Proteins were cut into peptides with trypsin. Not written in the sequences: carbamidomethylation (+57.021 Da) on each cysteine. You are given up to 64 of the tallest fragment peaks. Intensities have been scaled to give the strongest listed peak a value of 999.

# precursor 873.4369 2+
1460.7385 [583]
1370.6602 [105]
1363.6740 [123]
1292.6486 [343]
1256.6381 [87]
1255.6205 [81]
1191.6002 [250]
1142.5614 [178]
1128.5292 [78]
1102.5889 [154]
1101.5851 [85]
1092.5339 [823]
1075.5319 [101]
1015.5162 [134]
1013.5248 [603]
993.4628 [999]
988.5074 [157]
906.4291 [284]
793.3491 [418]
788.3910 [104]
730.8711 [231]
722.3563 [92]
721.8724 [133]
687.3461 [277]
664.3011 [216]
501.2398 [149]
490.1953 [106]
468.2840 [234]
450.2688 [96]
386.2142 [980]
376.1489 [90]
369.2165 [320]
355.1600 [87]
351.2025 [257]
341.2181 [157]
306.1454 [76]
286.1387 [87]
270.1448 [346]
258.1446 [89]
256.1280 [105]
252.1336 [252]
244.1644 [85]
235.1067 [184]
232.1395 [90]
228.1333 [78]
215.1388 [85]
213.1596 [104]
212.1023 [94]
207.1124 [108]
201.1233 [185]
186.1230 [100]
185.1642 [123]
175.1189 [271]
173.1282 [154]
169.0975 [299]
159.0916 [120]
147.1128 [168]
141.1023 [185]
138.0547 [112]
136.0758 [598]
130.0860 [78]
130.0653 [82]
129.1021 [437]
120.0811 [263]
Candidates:
  DGIPATVVSIEYDPNR, 0.99
Molecular formula: C76H120N20O27; Calculated monoisotopic mass: 1744.8632 Da; Precursor error: -2.3 ppm; Intensity explained: 61%; Backbone bonds with an ion: 12 of 15; Order not fixed by the main ion series: D1-I3, P14-N15
Fragment ions:
136.0758	immonium Y
141.1023	int. PA-CO
169.0975	int. PA
173.1282	int. TV-CO
175.1189	y1
201.1233	int. TV
212.1023	int. PN
252.1336	int. PAT-H2O
258.1446	a3
270.1448	int. PAT
286.1387	b3
376.1489	int. YDP
386.2142	y3
468.2840	int. PATVV
490.1953	int. YDPN
501.2398	y4
664.3011	y5
721.8724	y13-H2O++
722.3563	y13-NH3++
730.8711	y13++
793.3491	y6
906.4291	y7
993.4628	y8
1092.5339	y9
1191.6002	y10
1292.6486	y11
1363.6740	y12
1460.7385	y13
Looks chimeric with: YAASSYLSLTPEQWK (2+, m/z 872.43): y1 147.1128, b2 235.1067, b3 306.1454, y5 687.3461, y6 788.3910, y8 988.5074